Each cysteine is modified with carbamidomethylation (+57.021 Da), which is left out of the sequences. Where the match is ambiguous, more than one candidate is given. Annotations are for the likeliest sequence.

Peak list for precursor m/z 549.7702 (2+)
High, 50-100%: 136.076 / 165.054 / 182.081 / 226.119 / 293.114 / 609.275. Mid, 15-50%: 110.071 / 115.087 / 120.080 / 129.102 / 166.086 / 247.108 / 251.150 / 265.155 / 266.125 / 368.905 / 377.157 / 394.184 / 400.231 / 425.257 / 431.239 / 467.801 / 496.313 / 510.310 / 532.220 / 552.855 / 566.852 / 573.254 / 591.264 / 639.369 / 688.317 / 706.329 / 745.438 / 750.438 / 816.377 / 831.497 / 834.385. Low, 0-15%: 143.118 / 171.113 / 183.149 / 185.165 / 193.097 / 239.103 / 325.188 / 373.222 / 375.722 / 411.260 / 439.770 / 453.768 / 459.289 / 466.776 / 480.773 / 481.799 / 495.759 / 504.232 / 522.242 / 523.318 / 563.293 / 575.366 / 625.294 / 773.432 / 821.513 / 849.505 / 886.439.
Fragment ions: y1 166.086, y2 265.155, b2 266.125, b3 394.184, b4 522.242, b5 609.275, b6 706.329, b7 834.385, b3-NH3 377.157, b4-H2O 504.232, b5-H2O 591.264, b6-H2O 688.317, b7-H2O 816.377, internal-PQV 325.188, imm H 110.071, imm F 120.080
Interpretation: QHQQSPQVF, secure
Mods: none
Formula: C48H71N15O15
Calculated monoisotopic mass: 1097.5254 Da
Error: +0.4 ppm
Intensity explained: 28%
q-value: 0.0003
Measured neutral mass: 1097.526 Da

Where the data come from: The biological source of the sample is Caenorhabditis elegans. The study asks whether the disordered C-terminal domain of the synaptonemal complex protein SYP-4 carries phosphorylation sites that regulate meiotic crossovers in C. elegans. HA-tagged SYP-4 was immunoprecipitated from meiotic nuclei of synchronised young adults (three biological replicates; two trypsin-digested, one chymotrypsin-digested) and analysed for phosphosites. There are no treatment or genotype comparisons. Experimental condition: strain: syp-4::ha(ie29); gfp::cosa-1(meIs8); genotype: HA-tagged SYP-4, GFP-tagged COSA-1; material: meiotic nuclei from germline; time: young adult (48 hours after L1); medium: peptone-enriched nematode growth medium with E. coli OP50; treatment: bait: anti-HA antibody (SYP-4::HA); extract: anti-HA immunoprecipitation, in-gel digestion. The proteins had been digested by chymotrypsin.